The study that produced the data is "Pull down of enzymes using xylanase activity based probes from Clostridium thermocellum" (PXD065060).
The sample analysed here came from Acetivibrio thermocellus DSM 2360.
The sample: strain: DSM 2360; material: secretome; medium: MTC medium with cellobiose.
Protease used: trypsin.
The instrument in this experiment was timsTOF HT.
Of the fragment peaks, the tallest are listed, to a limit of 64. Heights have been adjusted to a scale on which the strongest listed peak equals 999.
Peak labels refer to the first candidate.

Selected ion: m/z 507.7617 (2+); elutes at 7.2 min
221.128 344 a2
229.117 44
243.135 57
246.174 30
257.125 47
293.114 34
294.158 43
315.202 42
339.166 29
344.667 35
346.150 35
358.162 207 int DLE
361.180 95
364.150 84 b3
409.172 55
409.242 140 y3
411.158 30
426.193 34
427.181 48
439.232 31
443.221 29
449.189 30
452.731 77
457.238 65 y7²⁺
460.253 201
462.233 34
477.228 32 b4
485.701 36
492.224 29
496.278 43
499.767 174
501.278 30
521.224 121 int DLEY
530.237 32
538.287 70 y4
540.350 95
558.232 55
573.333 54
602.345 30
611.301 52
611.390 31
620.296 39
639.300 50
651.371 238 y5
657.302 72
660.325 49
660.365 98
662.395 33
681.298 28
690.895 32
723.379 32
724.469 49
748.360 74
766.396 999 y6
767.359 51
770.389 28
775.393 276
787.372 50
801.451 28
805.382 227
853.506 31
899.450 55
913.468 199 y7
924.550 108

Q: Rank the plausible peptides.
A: TFDLEYVK, 99%